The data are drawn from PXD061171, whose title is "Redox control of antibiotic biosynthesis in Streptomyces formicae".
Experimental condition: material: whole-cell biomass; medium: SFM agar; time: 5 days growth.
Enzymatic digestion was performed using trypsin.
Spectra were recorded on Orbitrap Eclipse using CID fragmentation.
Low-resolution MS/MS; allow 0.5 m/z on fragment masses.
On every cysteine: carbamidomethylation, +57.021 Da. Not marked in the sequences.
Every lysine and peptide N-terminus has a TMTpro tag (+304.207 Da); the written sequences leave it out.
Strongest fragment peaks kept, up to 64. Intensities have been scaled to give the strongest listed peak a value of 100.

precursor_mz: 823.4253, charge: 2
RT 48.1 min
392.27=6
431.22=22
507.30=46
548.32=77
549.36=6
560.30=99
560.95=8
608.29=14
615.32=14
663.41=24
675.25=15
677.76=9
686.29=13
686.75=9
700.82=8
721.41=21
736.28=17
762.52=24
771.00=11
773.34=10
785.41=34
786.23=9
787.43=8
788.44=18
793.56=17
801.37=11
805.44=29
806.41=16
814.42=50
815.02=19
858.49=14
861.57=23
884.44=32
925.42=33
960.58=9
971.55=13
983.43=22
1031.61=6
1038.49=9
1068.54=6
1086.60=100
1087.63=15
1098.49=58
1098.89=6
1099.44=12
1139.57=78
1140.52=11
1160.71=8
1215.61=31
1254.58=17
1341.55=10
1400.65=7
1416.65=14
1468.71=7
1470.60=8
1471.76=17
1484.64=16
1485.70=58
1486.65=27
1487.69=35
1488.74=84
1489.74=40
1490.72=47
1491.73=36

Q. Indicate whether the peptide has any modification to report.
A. Negative.

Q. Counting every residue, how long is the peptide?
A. Residue count: 12.

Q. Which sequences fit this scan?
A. SDTLHLDEANAR (0.99)

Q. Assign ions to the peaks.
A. 392.27 b_1; 431.22 y_4; 507.30 b_2; 560.30 y_5; 608.29 b_3; 675.25 y_6; 700.82 b_10^2; 721.41 b_4; 788.44 y_7; 814.42 p-H2O^2; 858.49 b_5; 925.42 y_8; 971.55 b_6; 1038.49 y_9; 1068.54 b_7-H2O; 1086.60 b_7; 1087.63 b_7 isotope; 1139.57 y_10; 1140.52 y_10 isotope; 1215.61 b_8; 1254.58 y_11; 1400.65 b_10; 1471.76 b_11

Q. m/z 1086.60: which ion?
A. Ion b_7 is the peak at m/z 1086.60: the first 7 residues (SDTLHLD), charge 1+.

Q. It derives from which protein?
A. DNA topoisomerase 1 (topA, A0A291QD26), residues 258 to 269.

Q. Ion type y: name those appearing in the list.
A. y4, y5, y6, y7, y8, y9, y10 and y11.

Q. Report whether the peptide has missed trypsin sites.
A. Missed cleavages: none.